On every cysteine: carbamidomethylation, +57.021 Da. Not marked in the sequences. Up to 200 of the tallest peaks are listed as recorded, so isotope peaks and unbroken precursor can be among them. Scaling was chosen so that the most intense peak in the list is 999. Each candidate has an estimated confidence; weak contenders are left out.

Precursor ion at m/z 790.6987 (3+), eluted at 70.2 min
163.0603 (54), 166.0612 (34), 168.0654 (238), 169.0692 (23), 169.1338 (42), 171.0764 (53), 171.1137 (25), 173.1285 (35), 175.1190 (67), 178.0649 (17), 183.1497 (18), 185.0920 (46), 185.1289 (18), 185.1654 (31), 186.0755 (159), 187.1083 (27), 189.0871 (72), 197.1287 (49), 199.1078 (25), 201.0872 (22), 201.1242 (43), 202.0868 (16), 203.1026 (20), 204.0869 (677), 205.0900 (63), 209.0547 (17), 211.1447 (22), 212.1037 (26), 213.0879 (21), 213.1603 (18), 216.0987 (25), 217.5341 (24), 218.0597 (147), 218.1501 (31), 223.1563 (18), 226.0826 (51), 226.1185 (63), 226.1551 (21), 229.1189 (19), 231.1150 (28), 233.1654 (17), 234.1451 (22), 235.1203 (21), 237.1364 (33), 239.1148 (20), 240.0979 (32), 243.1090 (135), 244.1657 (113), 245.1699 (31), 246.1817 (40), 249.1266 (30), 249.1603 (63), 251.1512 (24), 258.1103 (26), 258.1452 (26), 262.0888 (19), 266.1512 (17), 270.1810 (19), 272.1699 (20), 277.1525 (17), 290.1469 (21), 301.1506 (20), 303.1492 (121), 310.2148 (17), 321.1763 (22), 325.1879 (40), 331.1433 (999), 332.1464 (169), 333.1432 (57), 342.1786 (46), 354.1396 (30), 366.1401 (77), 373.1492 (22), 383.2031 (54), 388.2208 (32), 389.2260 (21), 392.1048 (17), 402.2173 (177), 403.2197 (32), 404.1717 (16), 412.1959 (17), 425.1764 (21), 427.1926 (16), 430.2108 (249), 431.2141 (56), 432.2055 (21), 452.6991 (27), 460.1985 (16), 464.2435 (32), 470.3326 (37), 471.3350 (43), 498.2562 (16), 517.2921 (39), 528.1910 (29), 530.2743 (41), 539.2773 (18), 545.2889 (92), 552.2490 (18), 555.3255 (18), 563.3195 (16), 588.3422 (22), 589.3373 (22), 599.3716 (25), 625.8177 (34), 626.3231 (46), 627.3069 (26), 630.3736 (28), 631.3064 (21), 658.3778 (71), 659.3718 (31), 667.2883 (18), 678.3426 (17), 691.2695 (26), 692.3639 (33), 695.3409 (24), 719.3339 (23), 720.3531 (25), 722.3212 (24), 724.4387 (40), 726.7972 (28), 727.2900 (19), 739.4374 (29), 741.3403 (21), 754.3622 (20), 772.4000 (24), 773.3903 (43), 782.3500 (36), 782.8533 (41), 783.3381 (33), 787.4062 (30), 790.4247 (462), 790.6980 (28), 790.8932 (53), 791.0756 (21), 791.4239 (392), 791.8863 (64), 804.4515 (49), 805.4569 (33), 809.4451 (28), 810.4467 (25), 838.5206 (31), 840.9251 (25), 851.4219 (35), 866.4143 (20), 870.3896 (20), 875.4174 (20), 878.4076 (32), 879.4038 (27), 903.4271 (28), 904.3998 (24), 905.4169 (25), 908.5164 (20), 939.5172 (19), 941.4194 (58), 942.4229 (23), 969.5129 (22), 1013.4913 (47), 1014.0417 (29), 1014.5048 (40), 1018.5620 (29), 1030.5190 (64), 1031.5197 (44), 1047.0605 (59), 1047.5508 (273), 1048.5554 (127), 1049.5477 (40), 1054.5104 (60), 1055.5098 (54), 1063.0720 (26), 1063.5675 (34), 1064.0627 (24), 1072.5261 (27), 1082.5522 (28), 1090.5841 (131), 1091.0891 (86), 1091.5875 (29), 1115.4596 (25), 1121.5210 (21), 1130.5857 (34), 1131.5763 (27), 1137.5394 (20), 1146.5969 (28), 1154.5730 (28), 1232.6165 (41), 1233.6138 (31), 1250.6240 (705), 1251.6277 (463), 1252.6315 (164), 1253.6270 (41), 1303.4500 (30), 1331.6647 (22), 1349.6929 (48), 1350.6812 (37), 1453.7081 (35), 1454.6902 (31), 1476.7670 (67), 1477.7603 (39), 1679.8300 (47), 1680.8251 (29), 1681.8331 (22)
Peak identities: 851.4219 y7, 1047.5508 y9 +PV, 1146.5969 y10 +V, 218.0597 b2 +CG, 331.1433 b3 +L, 430.2108 b4 +V, 626.3231 b6 +PV, 1030.5190 y9-NH3, 303.1492 a3, 402.2173 a4, 168.0654 HexNAc-2H2O oxonium, 186.0755 HexNAc-H2O oxonium, 204.0869 HexNAc oxonium, 366.1401 HexHexNAc oxonium, 528.1910 Hex2HexNAc oxonium, 1476.7670 Y0, 1679.8300 Y1, 169.1338 VP-CO internal, 171.1137 GL internal, 185.1289 LA internal, 185.1654 LV-CO internal, 197.1287 VP internal, 201.0872 AE internal, 213.1603 LV internal, 270.1810 GLV internal, 169.0692 HexNAc-2H2O oxonium isotope, 205.0900 HexNAc oxonium isotope, 332.1464 b3 isotope, 403.2197 a4 isotope, 431.2141 b4 isotope, 1031.5197 y9-NH3 isotope, 1048.5554 y9 isotope, 1477.7603 Y0 isotope, 1680.8251 Y1 isotope, 1681.8331 Y1 2nd isotope
Top candidate: CGLVPVLAENYN[Glycan:HexNAc2Hex3]K as its M+1 isotope
Certainty: very likely
PTMs: an N-glycan of composition HexNAc2Hex3 on N12 | Theoretical neutral mass: 2368.0615 Da | Bonds covered: 4 of 12 | Protein's organism: Homo sapiens | Neutral mass: 2369.074 Da (M+1 peak)

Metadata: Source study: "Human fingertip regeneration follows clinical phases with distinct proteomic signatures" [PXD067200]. The sample was prepared from Homo sapiens. Sample details: material: wound fluid; clinical group: fingertip amputation wound; treatment: silicone finger cap. The peptides result from digestion with trypsin. Data acquired on Q Exactive HF.